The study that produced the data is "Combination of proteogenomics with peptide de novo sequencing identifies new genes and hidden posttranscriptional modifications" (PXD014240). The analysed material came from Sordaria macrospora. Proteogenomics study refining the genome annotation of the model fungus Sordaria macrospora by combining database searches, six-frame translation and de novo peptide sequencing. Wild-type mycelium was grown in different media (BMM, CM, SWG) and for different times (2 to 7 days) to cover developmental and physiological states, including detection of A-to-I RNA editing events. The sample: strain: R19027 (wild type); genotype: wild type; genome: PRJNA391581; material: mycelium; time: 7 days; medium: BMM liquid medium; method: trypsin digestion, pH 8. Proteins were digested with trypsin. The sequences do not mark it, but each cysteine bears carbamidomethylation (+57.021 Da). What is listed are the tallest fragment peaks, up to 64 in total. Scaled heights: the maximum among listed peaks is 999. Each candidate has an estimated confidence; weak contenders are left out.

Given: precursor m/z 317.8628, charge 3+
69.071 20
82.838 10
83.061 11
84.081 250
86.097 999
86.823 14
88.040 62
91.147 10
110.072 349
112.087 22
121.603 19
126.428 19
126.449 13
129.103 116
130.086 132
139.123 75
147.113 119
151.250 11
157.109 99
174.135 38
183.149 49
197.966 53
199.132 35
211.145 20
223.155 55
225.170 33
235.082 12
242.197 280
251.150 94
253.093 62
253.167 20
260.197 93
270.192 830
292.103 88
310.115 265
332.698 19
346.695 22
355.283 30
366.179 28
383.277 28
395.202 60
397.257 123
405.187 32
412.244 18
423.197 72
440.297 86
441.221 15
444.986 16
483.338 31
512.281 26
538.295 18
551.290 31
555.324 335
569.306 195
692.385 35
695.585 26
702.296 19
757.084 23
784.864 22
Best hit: RLLGDHLK, probability 99%
Modifications: none
Molecular formula: C42H74N14O11
Monoisotopic mass: 950.5661 Da
Cleavages seen: 6 of 7
Taxon: Sordaria macrospora
Fragment matches: 84.081 [immonium K-NH3]; 86.097 [immonium L/I]; 88.040 [immonium D]; 110.072 [immonium H]; 112.087 [immonium R-NH3]; 129.103 [y_1-H2O]; 130.086 [y_1-NH3]; 147.113 [y_1]; 199.132 [y_3++]; 223.155 [int(HL-CO)]; 242.197 [a_2]; 251.150 [int(HL)]; 253.093 [int(DH)]; 253.167 [b_2-NH3]; 260.197 [y_2]; 270.192 [b_2]; 310.115 [int(GDH)]; 346.695 [b_6++]; 355.283 [a_3]; 366.179 [int(DHL)]; 383.277 [b_3]; 397.257 [y_3]; 423.197 [int(LGDH)]; 440.297 [b_4]; 512.281 [y_4]; 538.295 [b_5-NH3]; 551.290 [y_5-H2O]; 555.324 [b_5]; 569.306 [y_5]; 692.385 [b_6]